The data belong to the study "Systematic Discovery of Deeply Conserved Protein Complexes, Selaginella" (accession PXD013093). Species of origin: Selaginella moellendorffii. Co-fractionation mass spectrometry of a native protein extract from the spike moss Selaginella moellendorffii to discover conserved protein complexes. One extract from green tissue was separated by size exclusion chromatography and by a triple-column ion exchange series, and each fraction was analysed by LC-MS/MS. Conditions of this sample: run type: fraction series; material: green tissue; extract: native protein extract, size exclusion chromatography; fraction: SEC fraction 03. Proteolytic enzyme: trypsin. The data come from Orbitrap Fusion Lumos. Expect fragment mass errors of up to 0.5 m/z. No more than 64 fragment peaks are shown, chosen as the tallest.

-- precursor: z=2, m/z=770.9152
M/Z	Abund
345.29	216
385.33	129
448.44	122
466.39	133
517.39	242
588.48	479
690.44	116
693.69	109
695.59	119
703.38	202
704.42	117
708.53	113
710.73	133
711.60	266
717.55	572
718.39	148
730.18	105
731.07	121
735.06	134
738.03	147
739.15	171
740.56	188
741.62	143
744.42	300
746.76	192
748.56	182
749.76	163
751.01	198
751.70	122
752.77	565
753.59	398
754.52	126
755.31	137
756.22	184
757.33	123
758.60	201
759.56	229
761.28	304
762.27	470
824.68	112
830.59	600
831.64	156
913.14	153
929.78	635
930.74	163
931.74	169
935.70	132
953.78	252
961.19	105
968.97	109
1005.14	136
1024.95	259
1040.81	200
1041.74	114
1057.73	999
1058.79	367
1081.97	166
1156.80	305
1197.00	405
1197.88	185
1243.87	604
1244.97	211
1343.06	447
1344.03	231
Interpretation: PTVSVQVLEAGDPTK (99%)
PTMs: none
Bond coverage: 10 of 14
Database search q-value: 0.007
Order not fixed by the main ion series: P1-T2, G11-D12, P13-K15
Ion assignments: [(345.29, "y3"), (385.33, "b4"), (466.39, "b5-18"), (517.39, "y5"), (588.48, "y6"), (711.60, "b7"), (717.55, "y7"), (718.39, "y7 iso1"), (762.27, "p-18^2"), (824.68, "b8"), (830.59, "y8"), (831.64, "y8 iso1"), (929.78, "y9"), (930.74, "y9 iso1"), (935.70, "b9-18"), (953.78, "b9"), (1057.73, "y10"), (1058.79, "y10 iso1"), (1156.80, "y11"), (1243.87, "y12"), (1244.97, "y12 iso1"), (1343.06, "y13"), (1344.03, "y13 iso1")]